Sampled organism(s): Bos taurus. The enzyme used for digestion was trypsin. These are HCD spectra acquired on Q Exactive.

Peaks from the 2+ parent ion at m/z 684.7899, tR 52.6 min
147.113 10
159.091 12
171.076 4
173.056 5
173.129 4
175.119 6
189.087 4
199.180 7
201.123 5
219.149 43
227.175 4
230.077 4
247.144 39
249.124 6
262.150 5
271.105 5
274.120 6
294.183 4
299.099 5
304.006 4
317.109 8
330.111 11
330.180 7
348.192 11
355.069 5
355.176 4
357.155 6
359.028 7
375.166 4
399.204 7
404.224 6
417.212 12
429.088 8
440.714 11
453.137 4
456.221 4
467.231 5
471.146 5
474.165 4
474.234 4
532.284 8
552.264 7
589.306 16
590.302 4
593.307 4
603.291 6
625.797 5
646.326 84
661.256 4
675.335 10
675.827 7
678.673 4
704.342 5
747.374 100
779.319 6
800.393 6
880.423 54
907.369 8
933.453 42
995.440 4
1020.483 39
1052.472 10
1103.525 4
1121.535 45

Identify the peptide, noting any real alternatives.
GDGSGDPC(cam)TDLFK (confidence 99%)

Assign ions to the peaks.
y1 at 147.113 | b2 at 173.056 | b3 at 230.077 | y2 at 294.183 | b4-H2O at 299.099 | b4 at 317.109 | y7^2 at 440.714 | b6-H2O at 471.146 | y7 at 880.423 | y9 at 1052.472
Likely interfering peptide: VFTSWTGGGAAASR, charge 2, m/z 684.34; its peaks: y1 at 175.119 | b2 at 247.144 | y2 at 262.150 | b3 at 348.192 | y4 at 404.224 | y6 at 532.284 | y7 at 589.306 | y8 at 646.326 | y9 at 747.374 | y10 at 933.453 | y11 at 1020.483 | y12 at 1121.535